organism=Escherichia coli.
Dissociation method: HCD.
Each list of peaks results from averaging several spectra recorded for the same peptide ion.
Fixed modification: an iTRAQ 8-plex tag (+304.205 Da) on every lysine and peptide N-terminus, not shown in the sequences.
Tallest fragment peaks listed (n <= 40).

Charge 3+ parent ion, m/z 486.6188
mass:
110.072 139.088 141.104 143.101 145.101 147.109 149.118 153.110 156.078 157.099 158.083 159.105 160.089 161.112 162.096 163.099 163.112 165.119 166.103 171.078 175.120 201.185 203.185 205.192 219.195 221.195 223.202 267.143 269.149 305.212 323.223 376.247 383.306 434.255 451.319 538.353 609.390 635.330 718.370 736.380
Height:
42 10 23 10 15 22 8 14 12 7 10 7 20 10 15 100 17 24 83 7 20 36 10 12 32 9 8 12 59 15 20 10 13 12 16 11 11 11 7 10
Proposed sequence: ESNTLASK (probable, 90%)
Chemical formula: C48[13C]14H108N16[15N]2O21
Theoretical neutral mass: 1456.8347 Da
Intensity explained: 12%
Bond coverage: 6 of 7
Source protein: Endoribonuclease YicC (yicC, P23839)
Protein positions: 252-259
Species: Escherichia coli
Ion assignments: 451.32 = y1, 305.21 = tag ion, 434.26 = b1, 609.39 = y3, 538.35 = y2, 635.33 = b3, 736.38 = b4, 718.37 = b4-H2O